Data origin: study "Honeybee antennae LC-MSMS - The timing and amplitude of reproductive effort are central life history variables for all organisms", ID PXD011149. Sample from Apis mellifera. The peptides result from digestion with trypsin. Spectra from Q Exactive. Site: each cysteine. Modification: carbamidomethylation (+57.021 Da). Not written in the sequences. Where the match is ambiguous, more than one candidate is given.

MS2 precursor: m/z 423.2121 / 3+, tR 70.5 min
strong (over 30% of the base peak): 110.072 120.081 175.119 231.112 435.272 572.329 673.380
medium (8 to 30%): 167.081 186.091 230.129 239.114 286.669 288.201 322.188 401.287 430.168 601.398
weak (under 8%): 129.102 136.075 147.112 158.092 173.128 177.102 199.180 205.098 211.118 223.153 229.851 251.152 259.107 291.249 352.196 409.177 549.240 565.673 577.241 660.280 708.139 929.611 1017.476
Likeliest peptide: QFDGFTHLFR (almost certain, 99%)
Modified residues: none
Elemental formula: C60H82N16O15
Monoisotopic mass: 1266.6146 Da
Mass error: -0.1 ppm
Share of listed intensity explained: 69%
Protein's organism: Apis mellifera
Neutral mass: 1266.614 Da
Fragment ions: y(1) +R 175.119 | y(2) +F 322.188 | y(3) +L 435.272 | y(4) +H 572.329 | y(4)(2+) 286.669 | y(5) +T 673.380 | y(1)-17 158.092 | b(2)-17 259.107 | b(4)-18 430.168 | b(5)-18 577.241 | int(GF-28) 177.102 | int(GF) 205.098 | int(TH-28) 211.118 | int(TH) 239.114 | int(HL) 251.152 | int(THL) 352.196 | Imm-H 110.072 | Imm-F 120.081